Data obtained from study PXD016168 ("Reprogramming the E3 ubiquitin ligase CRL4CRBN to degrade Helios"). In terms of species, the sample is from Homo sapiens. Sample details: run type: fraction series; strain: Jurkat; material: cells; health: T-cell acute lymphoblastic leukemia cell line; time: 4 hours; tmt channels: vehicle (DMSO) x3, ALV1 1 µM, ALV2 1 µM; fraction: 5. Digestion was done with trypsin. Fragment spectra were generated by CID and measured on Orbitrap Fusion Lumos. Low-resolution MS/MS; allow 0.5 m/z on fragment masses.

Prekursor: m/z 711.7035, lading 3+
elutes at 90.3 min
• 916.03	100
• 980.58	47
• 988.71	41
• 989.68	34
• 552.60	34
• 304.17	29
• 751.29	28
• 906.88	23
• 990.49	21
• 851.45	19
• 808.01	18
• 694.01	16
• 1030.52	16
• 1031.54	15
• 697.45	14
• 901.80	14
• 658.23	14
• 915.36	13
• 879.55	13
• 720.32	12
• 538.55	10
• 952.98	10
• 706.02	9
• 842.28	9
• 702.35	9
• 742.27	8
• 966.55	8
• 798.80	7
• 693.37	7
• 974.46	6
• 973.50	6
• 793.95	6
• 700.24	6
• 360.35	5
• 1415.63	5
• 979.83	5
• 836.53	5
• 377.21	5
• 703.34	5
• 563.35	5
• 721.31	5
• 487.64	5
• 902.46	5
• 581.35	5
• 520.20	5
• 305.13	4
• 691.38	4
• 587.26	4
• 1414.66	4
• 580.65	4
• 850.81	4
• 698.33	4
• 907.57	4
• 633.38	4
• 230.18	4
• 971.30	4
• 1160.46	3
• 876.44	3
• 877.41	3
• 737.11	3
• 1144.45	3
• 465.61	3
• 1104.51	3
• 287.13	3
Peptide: [+229.1629]-FWRPGTEGPGVSISEER
Assignment confidence: firm, 99%
Other candidates: none in contention
Modifications: a TMT 6/10/11-plex tag on the N-terminus
Molecular formula: C92[13C]4H146N25[15N]O29
Monoisotopic mass: 2132.0854 Da
Intensity explained: 36%
Bond coverage: 13 of 16
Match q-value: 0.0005
From protein: Probable ATP-dependent RNA helicase DHX35 (DHX35, Q9H5Z1)
Position in protein: 10-26
Stretches of unproven order: P4-T6, E16-R17
Interpreted peaks:
y(2)-NH3+	287.13
y(2)+	304.17
b(3)++	360.35
b(1)+	377.21
y(4)+	520.20
b(7)++	552.60
b(2)+	563.35
y(5)+	633.38
b(10)++	658.23
a(3)+	691.38
y(6)-H2O+ or b(3)-NH3+	702.35
prec-H2O+++	706.02
y(6)+	720.32
y(6)+ iso1	721.31
b(12)-H2O++ or b(12)-NH3++	742.27
b(12)++	751.29
b(14)++	851.45
y(8)+	876.44
b(15)-H2O++ or b(15)-NH3++	906.88
b(15)++	915.36
y(9)+	973.50
b(6)+	974.46
y(10)+	1030.52
b(8)+	1160.46
y(14)+	1414.66